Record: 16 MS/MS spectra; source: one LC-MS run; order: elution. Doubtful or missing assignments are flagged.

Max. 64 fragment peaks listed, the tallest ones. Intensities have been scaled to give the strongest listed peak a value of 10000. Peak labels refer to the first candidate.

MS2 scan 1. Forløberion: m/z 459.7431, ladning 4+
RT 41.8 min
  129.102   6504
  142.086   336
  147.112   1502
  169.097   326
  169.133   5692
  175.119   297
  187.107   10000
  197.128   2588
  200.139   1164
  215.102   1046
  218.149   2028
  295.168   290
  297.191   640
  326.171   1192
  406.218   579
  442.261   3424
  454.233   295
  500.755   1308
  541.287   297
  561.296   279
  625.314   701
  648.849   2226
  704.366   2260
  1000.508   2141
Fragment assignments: 129.10 y1-H2O; 147.11 y1; 169.10 int(PA); 169.13 int(VP-CO); 187.11 a2; 197.13 int(VP); 200.14 int(AK); 215.10 b2; 295.17 y5 2+; 297.19 int(PAK); 326.17 int(PVE); 406.22 y15 4+; 500.76 y9 2+; 541.29 y15 3+; 648.85 y12 2+; 1000.51 y9
Rank 1: DVPVEPAKPAQDAKQDK
Posterior probability: 0.90

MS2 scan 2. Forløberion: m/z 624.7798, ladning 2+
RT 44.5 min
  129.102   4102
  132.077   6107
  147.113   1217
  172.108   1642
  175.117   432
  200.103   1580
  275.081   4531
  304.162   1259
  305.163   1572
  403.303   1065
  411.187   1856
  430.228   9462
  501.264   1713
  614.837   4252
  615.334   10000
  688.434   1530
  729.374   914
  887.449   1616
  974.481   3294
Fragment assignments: 129.10 y1-H2O; 147.11 y1; 275.08 b2; 430.23 y4; 501.26 y5; 729.37 y7; 887.45 y9; 974.48 y10
Rank 1: NC(+57.02)SSADLAPADK
Posterior probability: 0.99

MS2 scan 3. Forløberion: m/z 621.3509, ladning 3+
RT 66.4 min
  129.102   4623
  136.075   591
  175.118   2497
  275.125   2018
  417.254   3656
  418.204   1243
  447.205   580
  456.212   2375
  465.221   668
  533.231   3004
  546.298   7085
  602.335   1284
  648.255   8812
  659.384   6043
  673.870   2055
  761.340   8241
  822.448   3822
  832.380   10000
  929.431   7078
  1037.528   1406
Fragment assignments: 136.08 immonium Y; 175.12 y1; 417.25 y4; 546.30 y5; 602.34 b10 2+; 659.38 y6; 673.87 y12 2+; 822.45 y7; 1037.53 y9
Rank 1: LKHHPVISQYLEGGKR
Posterior probability: 0.90

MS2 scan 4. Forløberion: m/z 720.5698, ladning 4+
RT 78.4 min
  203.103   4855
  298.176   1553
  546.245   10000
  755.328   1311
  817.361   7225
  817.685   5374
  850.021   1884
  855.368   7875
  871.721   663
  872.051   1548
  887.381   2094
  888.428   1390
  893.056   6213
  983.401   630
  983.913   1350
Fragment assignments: 203.10 b2; 298.18 b3-H2O; 546.25 y4; 755.33 y20 3+; 817.36 y22 3+; 855.37 y23 3+; 888.43 y8; 893.06 y24 3+; 983.40 y17 2+
Rank 1: TTLNGEGLQHEDGHSHMM(+15.99)AGTIPNC(+57.02)R
Posterior probability: 0.55
Runners-up: TTLNGEGLQHEDGHSHM(+15.99)MAGTIPNC(+57.02)R 0.35

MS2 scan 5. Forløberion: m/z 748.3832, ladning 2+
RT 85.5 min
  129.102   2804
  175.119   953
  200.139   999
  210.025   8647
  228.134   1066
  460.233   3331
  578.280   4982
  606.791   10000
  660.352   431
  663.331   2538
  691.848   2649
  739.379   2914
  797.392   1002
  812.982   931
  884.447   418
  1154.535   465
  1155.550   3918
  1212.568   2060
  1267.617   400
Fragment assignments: 175.12 y1; 228.13 int(GIG); 460.23 y4; 578.28 y11 2+; 606.79 y12 2+; 660.35 y6; 663.33 y13 2+; 691.85 y14 2+; 739.38 prec-H2O 2+; 884.45 y8; 1155.55 y11; 1212.57 y12
Rank 1: IGIGPSSSHTVGPMR
Posterior probability: 0.90

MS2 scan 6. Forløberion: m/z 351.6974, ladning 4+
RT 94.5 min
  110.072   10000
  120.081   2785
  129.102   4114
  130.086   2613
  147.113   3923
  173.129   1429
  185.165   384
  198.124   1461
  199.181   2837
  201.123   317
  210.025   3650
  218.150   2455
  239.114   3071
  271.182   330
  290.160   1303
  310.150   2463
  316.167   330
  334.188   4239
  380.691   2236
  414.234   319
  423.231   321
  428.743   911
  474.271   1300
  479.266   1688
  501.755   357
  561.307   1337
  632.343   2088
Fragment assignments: 110.07 immonium H; 129.10 y1-H2O; 130.09 y1-NH3; 147.11 y1; 201.12 y2-NH3; 218.15 y2; 239.11 b2; 310.15 b3; 380.69 b7 2+; 423.23 b4; 501.76 b9 2+
Rank 1: THAIEAHIEALAK
Posterior probability: 0.50
Runners-up: THAIEAHLEALAK 0.50

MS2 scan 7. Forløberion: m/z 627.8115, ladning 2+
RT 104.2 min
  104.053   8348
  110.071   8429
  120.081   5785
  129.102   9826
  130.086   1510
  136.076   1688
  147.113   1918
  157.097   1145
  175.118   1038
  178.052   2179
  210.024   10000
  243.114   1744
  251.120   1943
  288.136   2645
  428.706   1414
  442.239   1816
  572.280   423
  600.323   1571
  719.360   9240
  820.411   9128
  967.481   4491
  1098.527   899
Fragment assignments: 104.05 immonium M; 120.08 immonium F; 129.10 a2; 157.10 b2; 175.12 y1; 288.14 b3; 719.36 y7; 820.41 y8; 967.48 y9; 1098.53 y10
Rank 1: GVMFTGSTEVAR
Posterior probability: 0.90

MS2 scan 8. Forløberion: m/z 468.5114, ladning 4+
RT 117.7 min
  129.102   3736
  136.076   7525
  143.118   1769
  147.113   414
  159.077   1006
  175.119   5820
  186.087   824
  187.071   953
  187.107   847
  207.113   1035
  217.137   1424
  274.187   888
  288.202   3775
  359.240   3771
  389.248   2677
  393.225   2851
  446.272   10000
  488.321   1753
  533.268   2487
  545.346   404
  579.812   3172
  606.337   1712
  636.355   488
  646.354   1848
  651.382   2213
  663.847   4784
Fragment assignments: 159.08 int(SA); 175.12 y1; 186.09 b2; 187.11 int(VS); 288.20 y2; 359.24 y3; 446.27 y4; 545.35 y5; 606.34 b11 2+; 663.85 b12 2+
Rank 1: ANGLKKEELEVDVSAIR
Posterior probability: 0.90

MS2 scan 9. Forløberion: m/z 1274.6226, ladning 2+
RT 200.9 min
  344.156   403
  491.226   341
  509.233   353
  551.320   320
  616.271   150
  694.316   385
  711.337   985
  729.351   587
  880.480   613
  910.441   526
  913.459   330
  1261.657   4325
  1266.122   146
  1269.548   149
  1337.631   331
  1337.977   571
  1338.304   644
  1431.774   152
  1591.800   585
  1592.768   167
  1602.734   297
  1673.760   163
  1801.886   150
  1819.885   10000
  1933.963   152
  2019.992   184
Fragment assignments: 344.16 b4; 551.32 y5; 616.27 b7; 711.34 b8-H2O; 729.35 b8; 880.48 y8; 910.44 y16 2+; 1261.66 y11; 1266.12 prec-NH3 2+; 1269.55 b13-H2O; 1431.77 y13; 1591.80 y14; 1801.89 y16-H2O; 1819.89 y16; 2019.99 y18
Rank 1: GQSAGQSIPMC(+57.02)GIPFHSLEGYLAK
Posterior probability: 0.90

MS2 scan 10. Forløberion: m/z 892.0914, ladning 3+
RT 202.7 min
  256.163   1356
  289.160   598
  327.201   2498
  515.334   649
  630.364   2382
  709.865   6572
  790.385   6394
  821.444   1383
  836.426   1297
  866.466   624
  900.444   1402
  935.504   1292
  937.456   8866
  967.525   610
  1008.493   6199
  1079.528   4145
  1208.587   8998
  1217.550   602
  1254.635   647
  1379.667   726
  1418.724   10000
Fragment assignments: 289.16 y2; 515.33 y4; 630.36 y5; 790.39 y6; 937.46 y7; 1008.49 y8; 1079.53 y9; 1208.59 y10; 1379.67 b13
Rank 1: GLASFYRPVGDTDSEAAFC(+57.02)DLLNR
Posterior probability: 0.90

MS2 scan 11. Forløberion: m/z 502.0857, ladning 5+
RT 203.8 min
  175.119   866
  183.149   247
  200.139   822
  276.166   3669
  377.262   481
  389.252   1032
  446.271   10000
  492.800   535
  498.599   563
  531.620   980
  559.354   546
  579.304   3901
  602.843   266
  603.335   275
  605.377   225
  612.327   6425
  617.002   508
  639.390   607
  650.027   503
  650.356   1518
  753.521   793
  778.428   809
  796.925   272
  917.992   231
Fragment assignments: 175.12 y1; 276.17 y2; 389.25 y3; 446.27 y4; 531.62 b14 3+; 559.35 y5; 612.33 b16 3+; 650.03 b17 3+; 796.93 b14 2+; 917.99 b16 2+
Rank 1: VPLKEGIFKDAEQHLELLGLTR
Posterior probability: 0.65
Runners-up: VPLKEGIFKDAEQHLELLGITR 0.25

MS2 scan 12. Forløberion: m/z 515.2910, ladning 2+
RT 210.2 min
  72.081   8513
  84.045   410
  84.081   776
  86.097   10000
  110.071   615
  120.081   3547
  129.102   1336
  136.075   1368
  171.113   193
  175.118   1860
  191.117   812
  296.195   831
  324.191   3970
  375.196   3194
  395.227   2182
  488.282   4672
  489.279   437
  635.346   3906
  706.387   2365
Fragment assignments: 72.08 immonium V; 84.05 a1; 86.10 immonium L/I; 120.08 immonium F; 171.11 int(VA); 175.12 y1; 296.20 a3; 324.19 b3; 375.20 y3; 395.23 b4; 488.28 y4; 635.35 y5; 706.39 y6
Rank 1: (-17.03)-QLVAFIAER
Posterior probability: 0.99

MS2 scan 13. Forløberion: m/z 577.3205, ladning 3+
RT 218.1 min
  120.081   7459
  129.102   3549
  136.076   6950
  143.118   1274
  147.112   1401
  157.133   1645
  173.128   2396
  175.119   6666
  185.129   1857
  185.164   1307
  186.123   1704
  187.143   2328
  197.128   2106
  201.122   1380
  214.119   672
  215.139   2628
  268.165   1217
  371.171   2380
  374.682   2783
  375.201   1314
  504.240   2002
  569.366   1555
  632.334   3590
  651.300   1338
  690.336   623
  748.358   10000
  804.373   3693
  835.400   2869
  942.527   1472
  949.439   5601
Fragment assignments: 120.08 immonium F; 157.13 int(AL-CO); 175.12 y1; 185.13 int(AL); 186.12 int(VN-CO); 187.14 a2; 197.13 b2-H2O; 214.12 int(VN); 215.14 b2; 268.17 b3-H2O; 374.68 y6 2+; 375.20 y3; 504.24 y4; 569.37 b6; 651.30 y5; 748.36 y6; 835.40 y7; 949.44 y8
Rank 1: LTALAVLVNSPFEAER
Posterior probability: 0.99

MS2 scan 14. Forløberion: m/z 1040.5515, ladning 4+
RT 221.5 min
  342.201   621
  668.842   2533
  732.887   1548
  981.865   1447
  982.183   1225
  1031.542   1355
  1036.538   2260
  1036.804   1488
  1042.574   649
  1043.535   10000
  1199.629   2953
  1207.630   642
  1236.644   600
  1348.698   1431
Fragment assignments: 342.20 b3; 668.84 y12 2+; 732.89 y13 2+; 1031.54 y20 2+; 1043.54 y9; 1199.63 y11
Rank 1: VLELANDKFQLGFSLAHDVIGGAAIDKHGVPLADETLER
Posterior probability: 0.60

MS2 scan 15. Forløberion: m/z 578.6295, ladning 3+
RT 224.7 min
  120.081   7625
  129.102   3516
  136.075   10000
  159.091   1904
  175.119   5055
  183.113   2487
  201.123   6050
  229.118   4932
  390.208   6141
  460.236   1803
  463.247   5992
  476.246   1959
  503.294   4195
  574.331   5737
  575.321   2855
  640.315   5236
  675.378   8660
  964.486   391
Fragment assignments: 175.12 y1; 201.12 a2; 229.12 b2; 390.21 y3; 503.29 y4; 574.33 y5; 675.38 y6; 964.49 y9
Rank 1: EVVEEAISAMTALSQR
Posterior probability: 0.90

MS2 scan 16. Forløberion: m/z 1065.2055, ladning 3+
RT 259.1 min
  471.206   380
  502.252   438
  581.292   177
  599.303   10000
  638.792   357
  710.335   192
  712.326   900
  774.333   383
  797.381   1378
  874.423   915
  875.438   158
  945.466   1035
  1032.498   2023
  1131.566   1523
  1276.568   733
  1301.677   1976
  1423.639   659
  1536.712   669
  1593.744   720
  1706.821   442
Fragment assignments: 502.25 y4; 581.29 y5-H2O; 599.30 y5; 638.79 b10 2+; 710.34 y6-NH3; 712.33 b11 2+; 774.33 b6; 797.38 b13 2+; 874.42 y7; 945.47 y8; 1032.50 y9; 1131.57 y10; 1276.57 b10; 1301.68 y12; 1423.64 b11; 1536.71 b12; 1593.74 b13; 1706.82 b14
Rank 1: DANWMRPLYEFLGLSVGIVSAFQPPEEK
Posterior probability: 0.90

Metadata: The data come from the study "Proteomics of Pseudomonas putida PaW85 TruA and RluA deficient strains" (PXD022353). Organism: Pseudomonas putida KT2440. Experimental condition: strain: PaW85 (KT2440 isogenic); material: whole cells; genotype: wild type; medium: M9 glucose + casamino acids; time: mid-log phase. Peptides were generated by digestion with trypsin. For these measurements the instrument was LTQ Orbitrap XL.